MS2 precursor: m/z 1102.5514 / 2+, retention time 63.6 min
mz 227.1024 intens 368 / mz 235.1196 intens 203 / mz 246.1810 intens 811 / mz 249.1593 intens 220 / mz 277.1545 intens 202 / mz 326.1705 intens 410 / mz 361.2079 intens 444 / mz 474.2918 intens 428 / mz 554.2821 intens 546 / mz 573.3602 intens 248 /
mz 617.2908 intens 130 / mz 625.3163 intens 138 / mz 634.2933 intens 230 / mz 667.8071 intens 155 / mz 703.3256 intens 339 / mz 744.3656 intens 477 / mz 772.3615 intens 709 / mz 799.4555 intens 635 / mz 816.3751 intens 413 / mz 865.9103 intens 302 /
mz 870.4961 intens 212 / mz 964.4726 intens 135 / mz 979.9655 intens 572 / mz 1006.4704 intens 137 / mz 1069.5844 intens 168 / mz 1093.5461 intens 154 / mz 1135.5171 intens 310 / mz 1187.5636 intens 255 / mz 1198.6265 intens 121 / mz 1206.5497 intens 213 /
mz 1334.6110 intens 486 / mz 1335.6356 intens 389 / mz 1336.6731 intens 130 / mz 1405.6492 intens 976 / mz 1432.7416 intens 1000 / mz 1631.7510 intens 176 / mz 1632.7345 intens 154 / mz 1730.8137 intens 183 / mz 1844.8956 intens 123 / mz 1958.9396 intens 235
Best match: IYAGTEHPHEAQAPEVLDVK, 0.99
PTMs: none
Formula: C98H150N26O32
Theoretical neutral mass: 2203.0909 Da
Precursor mass error: -1.2 ppm
Intensity explained: 91%
Source protein: Large ribosomal subunit protein uL13 (rplM, Q5LSS5)
Position in protein: 124-143
Residues whose order the peaks leave open: I1-Y2, A3-H7, P8-H9, P14-E15, V19-K20
Ion assignments: y2 246.1810; y3 361.2079; y4 474.2918; y5 573.3602; y7 799.4555; y8 870.4961; y10 1069.5844; y11 1198.6265; y13 1432.7416; y18²⁺ 964.4726; b2 277.1545; b7 772.3615; b9 1006.4704; b10 1135.5171; b11 1206.5497; b12 1334.6110; b12²⁺ 667.8071; b13 1405.6492; b13²⁺ 703.3256; b15 1631.7510; b15²⁺ 816.3751; b16 1730.8137; b16²⁺ 865.9103; b18 1958.9396; b18²⁺ 979.9655; b6-H2O 617.2908; a2 249.1593; a7 744.3656; parent-H2O²⁺ 1093.5461; internal PE 227.1024; internal HP 235.1196; internal PEV 326.1705; internal PEVLD 554.2821; internal PHEAQA 634.2933

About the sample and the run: Species listed for the study: Alteromonas macleodii and Ruegeria pomeroyi DSS-3. Sample conditions: strain: DSS-3; material: cells; medium: glucose + acetate. Digested with trypsin. Instrument used: Orbitrap Fusion.